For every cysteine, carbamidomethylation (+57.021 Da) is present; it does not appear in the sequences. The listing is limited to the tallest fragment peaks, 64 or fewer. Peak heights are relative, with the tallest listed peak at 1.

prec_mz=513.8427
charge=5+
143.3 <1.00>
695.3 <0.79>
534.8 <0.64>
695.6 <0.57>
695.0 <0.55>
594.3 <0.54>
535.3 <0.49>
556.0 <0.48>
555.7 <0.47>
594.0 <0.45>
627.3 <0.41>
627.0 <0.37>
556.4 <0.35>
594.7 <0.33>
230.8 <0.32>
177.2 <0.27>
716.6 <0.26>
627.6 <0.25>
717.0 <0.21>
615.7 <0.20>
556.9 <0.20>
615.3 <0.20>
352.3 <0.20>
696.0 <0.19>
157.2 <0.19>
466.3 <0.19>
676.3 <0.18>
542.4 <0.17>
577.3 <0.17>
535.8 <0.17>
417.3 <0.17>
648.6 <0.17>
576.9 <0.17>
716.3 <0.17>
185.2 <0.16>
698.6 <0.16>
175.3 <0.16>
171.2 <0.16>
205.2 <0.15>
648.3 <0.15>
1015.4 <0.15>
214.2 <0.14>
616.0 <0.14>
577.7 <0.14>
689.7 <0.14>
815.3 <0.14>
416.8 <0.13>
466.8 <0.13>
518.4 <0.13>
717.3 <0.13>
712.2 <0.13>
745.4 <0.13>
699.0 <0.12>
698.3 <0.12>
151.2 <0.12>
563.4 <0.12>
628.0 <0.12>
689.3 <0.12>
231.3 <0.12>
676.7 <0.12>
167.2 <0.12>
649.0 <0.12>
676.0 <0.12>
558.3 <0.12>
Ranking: {"GITM(+15.99)GFVDLM(+15.99)REDHVEQDRER": 0.99}
Molecular formula: C105H169N33O38S2; Intensity explained: 24%; Bonds covered: 9 of 20; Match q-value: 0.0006
Assigned peaks: 175.3 is y(1) | 230.8 is y(3)²⁺ | 352.3 is y(5)²⁺ | 416.8 is y(6)²⁺ | 466.3 is y(7)²⁺ | 534.8 is y(8)²⁺ | 716.6 is y(17)³⁺ | 171.2 is b(2) | 627.3 is b(11)²⁺ | 558.3 is y(4)-NH3 | 815.3 is y(6)-NH3 | 143.3 is a(2)

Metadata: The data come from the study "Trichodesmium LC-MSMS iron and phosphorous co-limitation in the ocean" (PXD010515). The sample originates from Trichodesmium erythraeum IMS101. Experimental condition: strain: IMS101. The peptides result from digestion with trypsin. Note that the instrument was Orbitrap Fusion. Fragment tolerance: 0.5 m/z.